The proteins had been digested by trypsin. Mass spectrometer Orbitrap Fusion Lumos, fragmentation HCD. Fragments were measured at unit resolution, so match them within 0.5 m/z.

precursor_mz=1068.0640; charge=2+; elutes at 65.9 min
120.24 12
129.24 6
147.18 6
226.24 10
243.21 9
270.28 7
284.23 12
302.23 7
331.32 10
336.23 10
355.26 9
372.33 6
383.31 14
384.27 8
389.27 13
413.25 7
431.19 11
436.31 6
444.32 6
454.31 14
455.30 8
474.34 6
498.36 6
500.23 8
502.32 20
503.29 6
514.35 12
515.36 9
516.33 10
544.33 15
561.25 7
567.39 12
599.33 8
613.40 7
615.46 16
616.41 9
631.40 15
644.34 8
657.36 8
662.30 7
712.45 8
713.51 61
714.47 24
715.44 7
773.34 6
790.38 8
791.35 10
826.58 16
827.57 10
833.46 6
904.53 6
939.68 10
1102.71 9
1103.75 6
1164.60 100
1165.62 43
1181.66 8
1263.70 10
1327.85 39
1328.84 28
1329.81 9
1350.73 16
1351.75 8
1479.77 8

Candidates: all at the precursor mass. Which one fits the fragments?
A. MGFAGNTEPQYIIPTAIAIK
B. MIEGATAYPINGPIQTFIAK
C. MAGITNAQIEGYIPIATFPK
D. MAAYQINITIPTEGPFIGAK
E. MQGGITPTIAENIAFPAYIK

A, i.e. MGFAGNTEPQYIIPTAIAIK.

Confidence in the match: almost certain, 99%
Peaks accounted for:
y1+ +K 147.18
y3+ +AI 331.32
y4+ +I 444.32
y5+ +A 515.36
y6+ +T 616.41
y7+ +P 713.51
y8+ +I 826.58
y9+ +I 939.68
y10+ +Y 1102.71
y12+ +PQ 1327.85
b3+ +MGF 336.23
y1-H2O+ 129.24
y2-NH3+ 243.21
y5-NH3+ 498.36
y6-NH3+ 599.33
b4-H2O+ 389.27
b6-NH3+ 561.25
b7-NH3+ 662.30
b8-H2O+ 790.38
b8-NH3+ 791.35
a5+ 436.31
immonium F 120.24
y7+ M+1 714.47
y8+ M+1 827.57
y10+ M+1 1103.75
y12+ M+1 1328.84